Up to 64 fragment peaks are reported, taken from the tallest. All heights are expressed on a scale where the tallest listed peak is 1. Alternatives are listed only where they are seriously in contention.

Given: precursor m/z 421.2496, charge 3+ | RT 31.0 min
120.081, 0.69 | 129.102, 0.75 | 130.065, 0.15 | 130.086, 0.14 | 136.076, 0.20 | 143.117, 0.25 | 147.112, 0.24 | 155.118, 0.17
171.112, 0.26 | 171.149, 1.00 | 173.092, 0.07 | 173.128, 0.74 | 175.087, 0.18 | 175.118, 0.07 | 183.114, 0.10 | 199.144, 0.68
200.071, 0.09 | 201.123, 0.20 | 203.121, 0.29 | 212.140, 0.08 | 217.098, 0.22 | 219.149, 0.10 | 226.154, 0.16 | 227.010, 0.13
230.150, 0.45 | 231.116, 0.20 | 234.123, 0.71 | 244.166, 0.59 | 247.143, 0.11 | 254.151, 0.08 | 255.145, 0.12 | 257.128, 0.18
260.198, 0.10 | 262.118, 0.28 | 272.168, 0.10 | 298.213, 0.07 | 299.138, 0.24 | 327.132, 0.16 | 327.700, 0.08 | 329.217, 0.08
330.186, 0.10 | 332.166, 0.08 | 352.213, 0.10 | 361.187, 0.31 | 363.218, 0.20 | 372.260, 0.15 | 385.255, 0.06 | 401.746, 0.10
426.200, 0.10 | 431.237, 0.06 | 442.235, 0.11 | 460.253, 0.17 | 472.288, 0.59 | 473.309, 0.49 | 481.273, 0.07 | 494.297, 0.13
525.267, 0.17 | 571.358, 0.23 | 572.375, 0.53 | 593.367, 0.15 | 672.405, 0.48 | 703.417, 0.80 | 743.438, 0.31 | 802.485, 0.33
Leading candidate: NFVVVMVTKPK (99%)
Modified residues: none
Chemical formula: C59H100N14O14S
Error: +0.4 ppm
Intensity explained: 42%
Backbone bonds with an ion: 9 of 10
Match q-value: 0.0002
From protein: UV excision repair protein RAD23 homolog B (RAD23B, P54727)
Taxon: Homo sapiens
Order taken from the database: N1-F2
Ions assigned:
120.081, 0.69 = imm. F | 129.102, 0.75 = y1-H2O | 130.065, 0.15 = ? | 130.086, 0.14 = y1-NH3 | 136.076, 0.20 = ? | 143.117, 0.25 = ? | 147.112, 0.24 = y1 | 155.118, 0.17 = ?
171.112, 0.26 = ? | 171.149, 1.00 = ? | 173.092, 0.07 = ? | 173.128, 0.74 = ? | 175.087, 0.18 = ? | 175.118, 0.07 = ? | 183.114, 0.10 = ? | 199.144, 0.68 = ?
200.071, 0.09 = ? | 201.123, 0.20 = ? | 203.121, 0.29 = ? | 212.140, 0.08 = ? | 217.098, 0.22 = ? | 219.149, 0.10 = ? | 226.154, 0.16 = y2-H2O | 227.010, 0.13 = ?
230.150, 0.45 = ? | 231.116, 0.20 = ? | 234.123, 0.71 = a2 | 244.166, 0.59 = y2 | 247.143, 0.11 = ? | 254.151, 0.08 = ? | 255.145, 0.12 = ? | 257.128, 0.18 = ?
260.198, 0.10 = ? | 262.118, 0.28 = b2 | 272.168, 0.10 = ? | 298.213, 0.07 = internal VVV | 299.138, 0.24 = ? | 327.132, 0.16 = ? | 327.700, 0.08 = ? | 329.217, 0.08 = internal VTK
330.186, 0.10 = internal VVM | 332.166, 0.08 = internal MVT | 352.213, 0.10 = y6 2+ | 361.187, 0.31 = b3 | 363.218, 0.20 = ? | 372.260, 0.15 = y3 | 385.255, 0.06 = ? | 401.746, 0.10 = y7 2+
426.200, 0.10 = ? | 431.237, 0.06 = ? | 442.235, 0.11 = ? | 460.253, 0.17 = b4 | 472.288, 0.59 = ? | 473.309, 0.49 = y4 | 481.273, 0.07 = ? | 494.297, 0.13 = ?
525.267, 0.17 = ? | 571.358, 0.23 = ? | 572.375, 0.53 = y5 | 593.367, 0.15 = ? | 672.405, 0.48 = ? | 703.417, 0.80 = y6 | 743.438, 0.31 = ? | 802.485, 0.33 = y7
Likely interfering peptide: VATVSLPR (2+), giving 171.112 b2, 175.118 y1, 385.255 y3, 472.288 y4, 571.358 y5, 672.405 y6, 743.438 y7

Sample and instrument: Taxon: Homo sapiens. Enzyme used for proteolysis: trypsin. Instrument: Orbitrap Exploris 480; fragmentation: HCD.